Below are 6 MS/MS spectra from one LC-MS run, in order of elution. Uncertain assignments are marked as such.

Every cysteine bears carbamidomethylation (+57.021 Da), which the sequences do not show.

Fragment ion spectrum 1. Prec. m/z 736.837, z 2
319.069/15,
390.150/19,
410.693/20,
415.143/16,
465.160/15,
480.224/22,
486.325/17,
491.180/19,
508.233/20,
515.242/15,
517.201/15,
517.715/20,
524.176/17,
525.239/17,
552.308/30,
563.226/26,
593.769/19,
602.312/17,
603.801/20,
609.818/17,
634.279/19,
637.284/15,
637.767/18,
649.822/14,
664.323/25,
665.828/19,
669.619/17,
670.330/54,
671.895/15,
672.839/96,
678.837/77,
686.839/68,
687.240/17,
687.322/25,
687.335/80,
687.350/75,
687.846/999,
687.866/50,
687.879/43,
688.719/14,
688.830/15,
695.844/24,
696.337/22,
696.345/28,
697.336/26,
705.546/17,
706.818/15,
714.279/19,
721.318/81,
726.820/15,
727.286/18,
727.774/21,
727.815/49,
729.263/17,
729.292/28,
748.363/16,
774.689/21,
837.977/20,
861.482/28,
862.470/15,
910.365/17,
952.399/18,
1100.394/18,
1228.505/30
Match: S(ph)SDNKLEETLTR - fair, 70%; SS(ph)DNKLEETLTR - speculative, 20%
Source protein: ATP-dependent RNA helicase DDX50 (DDX50, Q9BQ39)
Protein positions: 121-132
Assignments for the first candidate:
319.069/15 (unknown),
390.150/19 (unknown),
410.693/20 (unknown),
415.143/16 (unknown),
465.160/15 (unknown),
480.224/22 (unknown),
486.325/17 (unknown),
491.180/19 (unknown),
508.233/20 (unknown),
515.242/15 (unknown),
517.201/15 (unknown),
517.715/20 (unknown),
524.176/17 (unknown),
525.239/17 (unknown),
552.308/30 (y9++),
563.226/26 (unknown),
593.769/19 (unknown),
602.312/17 (y5-NH3),
603.801/20 (unknown),
609.818/17 (y10++),
634.279/19 (unknown),
637.284/15 (unknown),
637.767/18 (unknown),
649.822/14 (unknown),
664.323/25 (unknown),
665.828/19 (unknown),
669.619/17 (unknown),
670.330/54 (unknown),
671.895/15 (unknown),
672.839/96 (unknown),
678.837/77 (unknown),
686.839/68 (unknown),
687.240/17 (unknown),
687.322/25 (unknown),
687.335/80 (unknown),
687.350/75 (unknown),
687.846/999 (p-H3PO4++),
687.866/50 (unknown),
687.879/43 (unknown),
688.719/14 (unknown),
688.830/15 (unknown),
695.844/24 (unknown),
696.337/22 (unknown),
696.345/28 (unknown),
697.336/26 (unknown),
705.546/17 (unknown),
706.818/15 (unknown),
714.279/19 (unknown),
721.318/81 (unknown),
726.820/15 (unknown),
727.286/18 (unknown),
727.774/21 (unknown),
727.815/49 (unknown),
729.263/17 (unknown),
729.292/28 (unknown),
748.363/16 (unknown),
774.689/21 (unknown),
837.977/20 (unknown),
861.482/28 (y7),
862.470/15 (unknown),
910.365/17 (unknown),
952.399/18 (unknown),
1100.394/18 (unknown),
1228.505/30 (unknown)

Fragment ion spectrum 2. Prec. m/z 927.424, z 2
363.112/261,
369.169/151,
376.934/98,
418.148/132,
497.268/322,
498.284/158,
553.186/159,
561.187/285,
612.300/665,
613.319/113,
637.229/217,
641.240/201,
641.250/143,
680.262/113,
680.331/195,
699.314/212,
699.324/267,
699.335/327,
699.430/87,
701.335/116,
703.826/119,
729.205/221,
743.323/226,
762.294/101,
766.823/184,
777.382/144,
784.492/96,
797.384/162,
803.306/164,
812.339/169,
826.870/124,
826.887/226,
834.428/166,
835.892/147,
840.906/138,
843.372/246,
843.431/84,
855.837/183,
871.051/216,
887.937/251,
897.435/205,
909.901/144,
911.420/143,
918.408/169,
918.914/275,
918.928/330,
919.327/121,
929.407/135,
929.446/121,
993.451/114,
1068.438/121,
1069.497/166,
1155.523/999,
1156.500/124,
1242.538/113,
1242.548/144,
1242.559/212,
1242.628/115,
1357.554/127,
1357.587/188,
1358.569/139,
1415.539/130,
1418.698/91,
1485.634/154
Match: SPLAQDSPSQGSPALY(ph)R - good, 90%
Explained intensity: 37%
Source protein: Cell division cycle-associated protein 2 (CDCA2, Q69YH5)
Protein positions: 120-136
Assignments:
363.112/261 (unknown),
369.169/151 (unknown),
376.934/98 (unknown),
418.148/132 (y2),
497.268/322 (b5),
498.284/158 (unknown),
553.186/159 (unknown),
561.187/285 (unknown),
612.300/665 (b6),
613.319/113 (unknown),
637.229/217 (unknown),
641.240/201 (unknown),
641.250/143 (unknown),
680.262/113 (unknown),
680.331/195 (unknown),
699.314/212 (unknown),
699.324/267 (y5),
699.335/327 (b7),
699.430/87 (unknown),
701.335/116 (unknown),
703.826/119 (unknown),
729.205/221 (unknown),
743.323/226 (y13++),
762.294/101 (unknown),
766.823/184 (unknown),
777.382/144 (unknown),
784.492/96 (unknown),
797.384/162 (unknown),
803.306/164 (unknown),
812.339/169 (unknown),
826.870/124 (y15-NH3++),
826.887/226 (unknown),
834.428/166 (unknown),
835.892/147 (unknown),
840.906/138 (unknown),
843.372/246 (y7),
843.431/84 (unknown),
855.837/183 (unknown),
871.051/216 (unknown),
887.937/251 (unknown),
897.435/205 (unknown),
909.901/144 (unknown),
911.420/143 (unknown),
918.408/169 (p-H2O++),
918.914/275 (p-NH3++),
918.928/330 (unknown),
919.327/121 (unknown),
929.407/135 (unknown),
929.446/121 (unknown),
993.451/114 (b10-H2O),
1068.438/121 (unknown),
1069.497/166 (unknown),
1155.523/999 (b12),
1156.500/124 (unknown),
1242.538/113 (unknown),
1242.548/144 (y11),
1242.559/212 (unknown),
1242.628/115 (unknown),
1357.554/127 (unknown),
1357.587/188 (y12),
1358.569/139 (unknown),
1415.539/130 (unknown),
1418.698/91 (b15-H2O),
1485.634/154 (y13)

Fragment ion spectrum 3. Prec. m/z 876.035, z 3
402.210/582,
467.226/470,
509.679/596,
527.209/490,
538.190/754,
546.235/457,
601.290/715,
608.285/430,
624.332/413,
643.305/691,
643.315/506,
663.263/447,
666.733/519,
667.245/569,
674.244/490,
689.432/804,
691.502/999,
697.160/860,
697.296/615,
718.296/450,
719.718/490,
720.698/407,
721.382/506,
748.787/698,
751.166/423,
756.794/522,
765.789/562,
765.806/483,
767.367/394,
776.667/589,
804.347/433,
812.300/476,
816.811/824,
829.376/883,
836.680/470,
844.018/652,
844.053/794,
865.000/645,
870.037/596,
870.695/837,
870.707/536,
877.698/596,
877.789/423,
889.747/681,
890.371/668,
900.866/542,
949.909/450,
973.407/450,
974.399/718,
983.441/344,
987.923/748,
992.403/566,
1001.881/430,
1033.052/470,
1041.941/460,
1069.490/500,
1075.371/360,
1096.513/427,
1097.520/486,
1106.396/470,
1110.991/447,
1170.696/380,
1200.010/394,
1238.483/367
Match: GTEAGQVGEPGIPTGEAGPSCSS(ph)ASDK - speculative, 25%; GTEAGQVGEPGIPTGEAGPSCSSAS(ph)DK - speculative, 25%; GTEAGQVGEPGIPTGEAGPSCS(ph)SASDK - speculative, 20%; GTEAGQVGEPGIPTGEAGPS(ph)CSSASDK - speculative, 10%
Source protein: Protein phosphatase 1G (PPM1G, O15355)
Protein positions: 221-247
Assignments for the first candidate:
402.210/582 (unknown),
467.226/470 (unknown),
509.679/596 (y9++),
527.209/490 (b6-NH3),
538.190/754 (y10++),
546.235/457 (unknown),
601.290/715 (unknown),
608.285/430 (unknown),
624.332/413 (unknown),
643.305/691 (b7),
643.315/506 (unknown),
663.263/447 (unknown),
666.733/519 (y13++),
667.245/569 (unknown),
674.244/490 (y6),
689.432/804 (unknown),
691.502/999 (unknown),
697.160/860 (unknown),
697.296/615 (unknown),
718.296/450 (unknown),
719.718/490 (unknown),
720.698/407 (unknown),
721.382/506 (unknown),
748.787/698 (unknown),
751.166/423 (unknown),
756.794/522 (y15-H2O++),
765.789/562 (y15++),
765.806/483 (unknown),
767.367/394 (unknown),
776.667/589 (unknown),
804.347/433 (unknown),
812.300/476 (unknown),
816.811/824 (unknown),
829.376/883 (b9),
836.680/470 (unknown),
844.018/652 (unknown),
844.053/794 (unknown),
865.000/645 (unknown),
870.037/596 (p-H2O+++),
870.695/837 (unknown),
870.707/536 (unknown),
877.698/596 (unknown),
877.789/423 (unknown),
889.747/681 (unknown),
890.371/668 (y18-H2O++),
900.866/542 (unknown),
949.909/450 (unknown),
973.407/450 (unknown),
974.399/718 (unknown),
983.441/344 (b11),
987.923/748 (unknown),
992.403/566 (y20++),
1001.881/430 (unknown),
1033.052/470 (unknown),
1041.941/460 (y21++),
1069.490/500 (unknown),
1075.371/360 (y10),
1096.513/427 (b12),
1097.520/486 (b12 M+1),
1106.396/470 (unknown),
1110.991/447 (unknown),
1170.696/380 (unknown),
1200.010/394 (unknown),
1238.483/367 (unknown)

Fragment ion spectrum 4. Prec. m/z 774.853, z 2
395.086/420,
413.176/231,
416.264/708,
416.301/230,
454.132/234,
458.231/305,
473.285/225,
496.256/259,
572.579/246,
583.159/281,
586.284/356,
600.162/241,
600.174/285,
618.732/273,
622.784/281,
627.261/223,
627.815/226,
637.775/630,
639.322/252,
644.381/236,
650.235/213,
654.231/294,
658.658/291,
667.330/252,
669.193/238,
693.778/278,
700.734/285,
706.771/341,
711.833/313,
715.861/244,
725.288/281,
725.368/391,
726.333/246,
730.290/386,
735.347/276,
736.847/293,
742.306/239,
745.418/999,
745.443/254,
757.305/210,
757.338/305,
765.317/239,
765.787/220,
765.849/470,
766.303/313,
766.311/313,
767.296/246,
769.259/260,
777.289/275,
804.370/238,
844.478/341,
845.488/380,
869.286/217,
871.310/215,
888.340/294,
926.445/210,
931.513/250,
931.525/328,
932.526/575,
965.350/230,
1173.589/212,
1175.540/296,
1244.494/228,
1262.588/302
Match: ESAS(ph)YSVTEVQLR - tentative, 55%; ES(ph)ASYSVTEVQLR - speculative, 20%; ESASY(ph)SVTEVQLR - speculative, 15%
Source protein: Fanconi anemia group J protein (BRIP1, Q9BX63)
Protein positions: 404-416
Assignments for the first candidate:
395.086/420 (unknown),
413.176/231 (unknown),
416.264/708 (y3),
416.301/230 (unknown),
454.132/234 (unknown),
458.231/305 (unknown),
473.285/225 (unknown),
496.256/259 (unknown),
572.579/246 (unknown),
583.159/281 (unknown),
586.284/356 (unknown),
600.162/241 (unknown),
600.174/285 (b5-H2O),
618.732/273 (unknown),
622.784/281 (y10-NH3++),
627.261/223 (unknown),
627.815/226 (unknown),
637.775/630 (unknown),
639.322/252 (unknown),
644.381/236 (y5),
650.235/213 (unknown),
654.231/294 (unknown),
658.658/291 (unknown),
667.330/252 (unknown),
669.193/238 (unknown),
693.778/278 (unknown),
700.734/285 (unknown),
706.771/341 (unknown),
711.833/313 (unknown),
715.861/244 (unknown),
725.288/281 (unknown),
725.368/391 (unknown),
726.333/246 (unknown),
730.290/386 (unknown),
735.347/276 (unknown),
736.847/293 (unknown),
742.306/239 (unknown),
745.418/999 (y6),
745.443/254 (unknown),
757.305/210 (unknown),
757.338/305 (unknown),
765.317/239 (unknown),
765.787/220 (unknown),
765.849/470 (p-H2O++),
766.303/313 (unknown),
766.311/313 (unknown),
767.296/246 (unknown),
769.259/260 (unknown),
777.289/275 (unknown),
804.370/238 (unknown),
844.478/341 (y7),
845.488/380 (unknown),
869.286/217 (unknown),
871.310/215 (unknown),
888.340/294 (unknown),
926.445/210 (unknown),
931.513/250 (unknown),
931.525/328 (y8),
932.526/575 (unknown),
965.350/230 (unknown),
1173.589/212 (unknown),
1175.540/296 (unknown),
1244.494/228 (b11-NH3),
1262.588/302 (unknown)

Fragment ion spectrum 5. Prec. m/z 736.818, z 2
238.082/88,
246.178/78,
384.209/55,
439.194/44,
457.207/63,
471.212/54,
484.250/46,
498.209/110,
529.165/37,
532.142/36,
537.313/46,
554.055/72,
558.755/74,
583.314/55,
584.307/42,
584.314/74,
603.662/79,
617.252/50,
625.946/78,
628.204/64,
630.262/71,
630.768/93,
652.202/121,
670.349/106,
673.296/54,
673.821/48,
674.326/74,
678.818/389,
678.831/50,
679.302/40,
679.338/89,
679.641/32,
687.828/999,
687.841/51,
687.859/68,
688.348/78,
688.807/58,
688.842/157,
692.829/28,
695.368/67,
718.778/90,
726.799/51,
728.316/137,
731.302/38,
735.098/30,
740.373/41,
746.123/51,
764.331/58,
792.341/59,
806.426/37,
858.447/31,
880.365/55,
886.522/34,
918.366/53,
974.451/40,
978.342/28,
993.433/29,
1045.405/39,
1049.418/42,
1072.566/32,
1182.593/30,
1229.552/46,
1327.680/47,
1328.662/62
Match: REPTVSS(ph)FY(ph)VK - fair, 80%; REPTVS(ph)SFY(ph)VK - speculative, 5%
Source protein: Nucleolar complex protein 4 homolog (NOC4L, Q9BVI4)
Protein positions: 222-232
Assignments for the first candidate:
238.082/88 (unknown),
246.178/78 (y2),
384.209/55 (unknown),
439.194/44 (unknown),
457.207/63 (unknown),
471.212/54 (unknown),
484.250/46 (b4),
498.209/110 (unknown),
529.165/37 (unknown),
532.142/36 (unknown),
537.313/46 (unknown),
554.055/72 (unknown),
558.755/74 (unknown),
583.314/55 (b5),
584.307/42 (unknown),
584.314/74 (unknown),
603.662/79 (unknown),
617.252/50 (unknown),
625.946/78 (unknown),
628.204/64 (unknown),
630.262/71 (unknown),
630.768/93 (unknown),
652.202/121 (unknown),
670.349/106 (b6),
673.296/54 (unknown),
673.821/48 (unknown),
674.326/74 (unknown),
678.818/389 (unknown),
678.831/50 (unknown),
679.302/40 (unknown),
679.338/89 (unknown),
679.641/32 (unknown),
687.828/999 (p-H3PO4++),
687.841/51 (unknown),
687.859/68 (unknown),
688.348/78 (unknown),
688.807/58 (unknown),
688.842/157 (unknown),
692.829/28 (unknown),
695.368/67 (unknown),
718.778/90 (unknown),
726.799/51 (unknown),
728.316/137 (p-NH3++),
731.302/38 (unknown),
735.098/30 (unknown),
740.373/41 (unknown),
746.123/51 (unknown),
764.331/58 (unknown),
792.341/59 (y6-H3PO4),
806.426/37 (unknown),
858.447/31 (unknown),
880.365/55 (unknown),
886.522/34 (unknown),
918.366/53 (unknown),
974.451/40 (unknown),
978.342/28 (unknown),
993.433/29 (unknown),
1045.405/39 (unknown),
1049.418/42 (unknown),
1072.566/32 (unknown),
1182.593/30 (unknown),
1229.552/46 (unknown),
1327.680/47 (unknown),
1328.662/62 (unknown)

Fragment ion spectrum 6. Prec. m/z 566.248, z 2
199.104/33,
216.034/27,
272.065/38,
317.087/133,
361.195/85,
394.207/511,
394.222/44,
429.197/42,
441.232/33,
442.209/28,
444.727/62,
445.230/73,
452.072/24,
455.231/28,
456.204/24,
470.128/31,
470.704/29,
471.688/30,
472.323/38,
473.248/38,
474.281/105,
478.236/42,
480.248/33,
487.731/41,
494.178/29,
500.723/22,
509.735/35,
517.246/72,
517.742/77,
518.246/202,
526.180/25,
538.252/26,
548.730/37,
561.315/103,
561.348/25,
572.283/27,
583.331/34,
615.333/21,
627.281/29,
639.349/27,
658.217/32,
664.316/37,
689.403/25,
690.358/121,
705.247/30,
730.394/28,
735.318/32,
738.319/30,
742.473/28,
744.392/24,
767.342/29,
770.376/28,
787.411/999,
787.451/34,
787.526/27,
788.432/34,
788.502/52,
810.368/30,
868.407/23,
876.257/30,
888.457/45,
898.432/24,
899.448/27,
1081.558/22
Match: Y(ph)TPESLWR - good, 90%; YT(ph)PESLWR - speculative, 5%
Explained intensity: 54%
Source protein: Schlafen family member 11 (SLFN11, Q7Z7L1)
Protein positions: 407-414
Assignments for the first candidate:
199.104/33 (unknown),
216.034/27 (unknown),
272.065/38 (unknown),
317.087/133 (a2),
361.195/85 (y2),
394.207/511 (y6++),
394.222/44 (unknown),
429.197/42 (unknown),
441.232/33 (unknown),
442.209/28 (unknown),
444.727/62 (y7++),
445.230/73 (unknown),
452.072/24 (unknown),
455.231/28 (unknown),
456.204/24 (unknown),
470.128/31 (unknown),
470.704/29 (unknown),
471.688/30 (unknown),
472.323/38 (unknown),
473.248/38 (unknown),
474.281/105 (y3),
478.236/42 (unknown),
480.248/33 (unknown),
487.731/41 (unknown),
494.178/29 (unknown),
500.723/22 (unknown),
509.735/35 (unknown),
517.246/72 (unknown),
517.742/77 (unknown),
518.246/202 (unknown),
526.180/25 (unknown),
538.252/26 (unknown),
548.730/37 (unknown),
561.315/103 (y4),
561.348/25 (unknown),
572.283/27 (unknown),
583.331/34 (unknown),
615.333/21 (unknown),
627.281/29 (unknown),
639.349/27 (unknown),
658.217/32 (b5),
664.316/37 (unknown),
689.403/25 (unknown),
690.358/121 (y5),
705.247/30 (unknown),
730.394/28 (unknown),
735.318/32 (unknown),
738.319/30 (unknown),
742.473/28 (unknown),
744.392/24 (unknown),
767.342/29 (unknown),
770.376/28 (y6-NH3),
787.411/999 (y6),
787.451/34 (unknown),
787.526/27 (unknown),
788.432/34 (unknown),
788.502/52 (unknown),
810.368/30 (unknown),
868.407/23 (unknown),
876.257/30 (unknown),
888.457/45 (y7),
898.432/24 (unknown),
899.448/27 (unknown),
1081.558/22 (unknown)

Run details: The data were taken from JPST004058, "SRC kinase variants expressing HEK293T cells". The origin of the sample is Homo sapiens. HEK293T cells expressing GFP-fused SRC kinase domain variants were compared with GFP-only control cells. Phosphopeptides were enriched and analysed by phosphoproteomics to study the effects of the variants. Experimental condition: strain: HEK293T; material: cell lysate; extract: TiO2 phosphopeptide enrichment. Digested with trypsin.